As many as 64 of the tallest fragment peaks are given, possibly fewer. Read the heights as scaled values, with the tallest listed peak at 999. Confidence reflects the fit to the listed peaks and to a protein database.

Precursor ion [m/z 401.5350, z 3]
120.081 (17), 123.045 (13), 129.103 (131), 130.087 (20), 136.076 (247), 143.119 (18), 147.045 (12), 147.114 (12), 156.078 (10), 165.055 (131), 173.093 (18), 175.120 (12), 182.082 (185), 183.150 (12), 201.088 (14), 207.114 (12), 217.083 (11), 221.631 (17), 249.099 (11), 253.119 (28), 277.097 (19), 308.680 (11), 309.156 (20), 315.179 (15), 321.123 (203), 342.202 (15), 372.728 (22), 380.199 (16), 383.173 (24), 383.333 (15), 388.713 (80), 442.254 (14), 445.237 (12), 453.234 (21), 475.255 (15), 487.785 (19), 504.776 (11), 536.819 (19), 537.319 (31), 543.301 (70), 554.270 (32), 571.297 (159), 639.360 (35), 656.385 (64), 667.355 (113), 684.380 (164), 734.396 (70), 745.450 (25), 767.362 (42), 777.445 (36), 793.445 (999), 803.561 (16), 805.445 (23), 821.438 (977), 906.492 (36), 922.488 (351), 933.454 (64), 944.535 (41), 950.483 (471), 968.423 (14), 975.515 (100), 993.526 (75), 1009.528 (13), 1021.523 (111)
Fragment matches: 136.076 (Imm-Y) | 173.093 (internal EA-CO) | 182.082 (y1) | 201.088 (internal EA) | 221.631 (b3(2+)) | 253.119 (y2) | 442.254 (b3) | 543.301 (a4) | 554.270 (b4-NH3) | 571.297 (b4) | 656.385 (a5) | 667.355 (b5-NH3) | 684.380 (b5) | 793.445 (a6) | 821.438 (b6) | 922.488 (a7) | 933.454 (b7-NH3) | 950.483 (b7) | 993.526 (a8) | 1021.523 (b8)
Peptide call: RERELHEAY
Certainty: confident
Share of listed intensity explained: 74%; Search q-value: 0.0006; Observed mass: 1201.583 Da

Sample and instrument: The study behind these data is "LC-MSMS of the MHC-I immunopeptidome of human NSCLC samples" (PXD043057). Sample from Homo sapiens. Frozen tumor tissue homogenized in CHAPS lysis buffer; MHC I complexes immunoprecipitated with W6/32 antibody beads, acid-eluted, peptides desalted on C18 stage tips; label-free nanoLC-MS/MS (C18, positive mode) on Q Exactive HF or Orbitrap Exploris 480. The sample: material: lung tumor tissue; clinical group: non-small cell lung carcinoma; extract: MHC class I immunoprecipitation (W6/32), eluted peptides. Protease: none.